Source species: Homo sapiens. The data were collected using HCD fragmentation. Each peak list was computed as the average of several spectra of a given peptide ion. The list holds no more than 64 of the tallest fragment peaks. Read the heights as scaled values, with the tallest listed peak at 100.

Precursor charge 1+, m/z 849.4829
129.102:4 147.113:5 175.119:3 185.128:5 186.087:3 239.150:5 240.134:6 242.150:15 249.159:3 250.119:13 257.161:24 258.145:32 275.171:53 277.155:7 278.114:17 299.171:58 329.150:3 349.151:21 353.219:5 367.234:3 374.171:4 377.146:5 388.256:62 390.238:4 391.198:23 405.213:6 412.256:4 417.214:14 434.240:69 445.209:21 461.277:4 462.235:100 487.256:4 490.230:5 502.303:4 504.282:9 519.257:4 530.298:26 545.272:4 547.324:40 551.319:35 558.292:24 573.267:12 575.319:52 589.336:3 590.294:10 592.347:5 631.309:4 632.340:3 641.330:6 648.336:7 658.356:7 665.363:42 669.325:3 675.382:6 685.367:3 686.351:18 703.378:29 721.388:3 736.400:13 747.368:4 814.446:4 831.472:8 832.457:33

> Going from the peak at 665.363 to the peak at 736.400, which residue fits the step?
A gap of 71.037 fits alanine (A), residue mass 71.037.

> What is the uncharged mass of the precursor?
Multiplying (m/z − 1.00728) by 1 gives a neutral mass of 848.476 Da.

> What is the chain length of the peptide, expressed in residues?
7 amino acid residues.

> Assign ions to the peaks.
147.11 → y1 +K
275.17 → y2 +Q
388.26 → y3 +L
551.32 → y4 +Y
665.36 → y5 +N
736.40 → y6 +A
185.13 → b2 +LA
299.17 → b3 +N
462.24 → b4 +Y
575.32 → b5 +L
703.38 → b6 +Q
129.10 → y1-H2O
257.16 → y2-H2O
648.34 → y5-NH3
445.21 → b4-NH3
558.29 → b5-NH3
685.37 → b6-H2O
686.35 → b6-NH3
434.24 → a4
547.32 → a5
675.38 → a6
831.47 → precursor-H2O
832.46 → precursor-NH3
186.09 → AN internal
242.15 → LQ internal
249.16 → YL-CO internal
250.12 → NY-CO internal
277.16 → YL internal
278.11 → NY internal
349.15 → ANY internal
391.20 → NYL internal
405.21 → YLQ internal
519.26 → NYLQ internal

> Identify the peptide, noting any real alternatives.
LANYLQK [secure]

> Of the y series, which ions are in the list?
y1, y2, y3, y4, y5 and y6.

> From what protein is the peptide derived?
Keratin, type I cytoskeletal 39 (KRT39, Q6A163), residues 107 to 113.

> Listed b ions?
b2, b3, b4, b5 and b6.